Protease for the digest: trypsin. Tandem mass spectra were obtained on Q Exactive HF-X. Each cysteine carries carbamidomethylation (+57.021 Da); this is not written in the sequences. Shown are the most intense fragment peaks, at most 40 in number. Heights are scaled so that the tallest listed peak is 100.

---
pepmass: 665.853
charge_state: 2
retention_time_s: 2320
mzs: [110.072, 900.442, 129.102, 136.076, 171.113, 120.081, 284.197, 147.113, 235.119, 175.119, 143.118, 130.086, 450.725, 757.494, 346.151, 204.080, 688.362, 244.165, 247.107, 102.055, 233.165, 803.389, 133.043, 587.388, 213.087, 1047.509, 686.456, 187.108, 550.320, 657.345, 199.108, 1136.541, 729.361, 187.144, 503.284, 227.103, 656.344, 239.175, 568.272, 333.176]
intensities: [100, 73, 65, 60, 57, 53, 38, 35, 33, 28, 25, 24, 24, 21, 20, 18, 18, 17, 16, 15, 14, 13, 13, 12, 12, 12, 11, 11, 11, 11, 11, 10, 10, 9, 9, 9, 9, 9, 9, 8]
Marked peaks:
- y1 +K, 147.11
- y3 +GE, 333.18
- y5 +AV, 503.28
- y7 +GQ, 688.36
- y8 +D, 803.39
- y9 +P, 900.44
- y9^2, 450.73
- y10 +F, 1047.51
- b2 +AV, 171.11
- b3 +L, 284.20
- y1-H2O, 129.10
- y1-NH3, 130.09
- a2, 143.12
- precursor-NH3^2, 657.35
- int PD, 213.09
- int PDGQAV, 568.27
- imm E, 102.06
- imm F, 120.08
Leading candidate: AVLFPDGQAVGEK
P(correct): 0.99
Modifications: none; Monoisotopic mass: 1329.6929 Da; Cleavages seen: 8 of 12; Observed mass: 1329.691 Da; Stretches of unproven order: A1-V2, G7-Q8, A9-V10, G11-E12